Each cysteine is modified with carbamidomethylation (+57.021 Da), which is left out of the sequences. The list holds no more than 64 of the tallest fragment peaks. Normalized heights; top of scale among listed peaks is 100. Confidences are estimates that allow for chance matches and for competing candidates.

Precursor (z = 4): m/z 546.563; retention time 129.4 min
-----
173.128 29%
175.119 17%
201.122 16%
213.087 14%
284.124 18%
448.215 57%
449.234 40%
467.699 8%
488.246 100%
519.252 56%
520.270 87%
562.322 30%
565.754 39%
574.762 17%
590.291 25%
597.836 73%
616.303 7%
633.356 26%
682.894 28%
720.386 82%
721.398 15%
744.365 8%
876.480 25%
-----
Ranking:
1. KKPLETLTPDALGVSLASTNK (90%)
Modifications: none
Molecular formula: C96H167N25O32
Matched intensity: 57%
Cleavages seen: 8 of 20
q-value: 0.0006
Protein's organism: Pseudomonas putida
Stretches of unproven order: K1-D10, S18-K21
Annotation:
- y4+, 449.234
- y5+, 520.270
- y6+, 633.356
- y7+, 720.386
- y9+, 876.480
- b10++, 562.322
- b11++, 597.836
- b13++, 682.894
- internal SL-CO, 173.128
- internal SL, 201.122
- internal PD, 213.087
- internal PDA, 284.124

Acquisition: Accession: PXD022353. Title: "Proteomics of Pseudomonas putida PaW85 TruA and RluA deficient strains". Taxonomy: Pseudomonas putida KT2440. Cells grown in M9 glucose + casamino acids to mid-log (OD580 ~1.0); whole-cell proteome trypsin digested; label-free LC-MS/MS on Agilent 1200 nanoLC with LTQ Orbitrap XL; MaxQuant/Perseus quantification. The protease used was trypsin. The measurements were made on LTQ Orbitrap XL.